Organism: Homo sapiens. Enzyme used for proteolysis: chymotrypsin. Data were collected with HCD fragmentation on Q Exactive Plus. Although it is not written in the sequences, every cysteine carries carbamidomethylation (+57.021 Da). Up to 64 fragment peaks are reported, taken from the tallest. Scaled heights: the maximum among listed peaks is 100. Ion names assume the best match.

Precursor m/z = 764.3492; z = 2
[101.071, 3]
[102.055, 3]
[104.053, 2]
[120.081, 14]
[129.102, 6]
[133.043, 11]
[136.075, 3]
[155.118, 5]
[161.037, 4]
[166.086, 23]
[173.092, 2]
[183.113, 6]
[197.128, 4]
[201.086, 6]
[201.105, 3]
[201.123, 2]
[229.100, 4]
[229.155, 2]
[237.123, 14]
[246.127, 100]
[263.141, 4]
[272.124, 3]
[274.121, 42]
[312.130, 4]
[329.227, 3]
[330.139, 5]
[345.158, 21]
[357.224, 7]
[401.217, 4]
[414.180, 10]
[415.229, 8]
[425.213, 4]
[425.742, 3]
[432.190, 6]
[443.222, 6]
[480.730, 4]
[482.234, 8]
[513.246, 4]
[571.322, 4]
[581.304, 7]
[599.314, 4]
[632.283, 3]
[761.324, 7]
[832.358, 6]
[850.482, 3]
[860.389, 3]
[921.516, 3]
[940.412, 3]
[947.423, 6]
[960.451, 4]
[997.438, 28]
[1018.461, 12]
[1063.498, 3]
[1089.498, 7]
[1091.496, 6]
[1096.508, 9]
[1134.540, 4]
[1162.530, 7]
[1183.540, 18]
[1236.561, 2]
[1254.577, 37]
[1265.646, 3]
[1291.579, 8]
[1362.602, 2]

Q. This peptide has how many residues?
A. 14 residues long.

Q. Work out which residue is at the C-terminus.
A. The residue is phenylalanine (F).

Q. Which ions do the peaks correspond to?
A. {"246.127": "a2", "274.121": "b2", "1254.577": "y12", "997.438": "y9", "166.086": "y1", "345.158": "b3", "1183.540": "y11", "237.123": "y2", "120.081": "immonium F", "133.043": "a1", "414.180": "b4-H2O", "1096.508": "y10", "1291.579": "b12", "1162.530": "b11", "201.086": "internal AE", "1091.496": "b10", "432.190": "b4", "960.451": "b9", "513.246": "b5-H2O", "1134.540": "a11", "480.730": "b9++", "940.412": "y8", "102.055": "immonium E", "272.124": "internal AEA", "1063.498": "a10", "104.053": "immonium M", "1236.561": "y12-H2O", "173.092": "internal AE-CO", "1362.602": "b13"}

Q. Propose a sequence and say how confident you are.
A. CIASVGSREMAEAF (very strong, 99%)

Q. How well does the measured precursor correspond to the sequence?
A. -1.2 ppm, based on a calculated m/z of 764.3502.

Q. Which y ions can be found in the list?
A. y1, y2, y8, y9, y10, y11 and y12.

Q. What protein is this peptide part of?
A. AP-2 complex subunit alpha-2 (AP2A2, O94973), residues 134 to 147.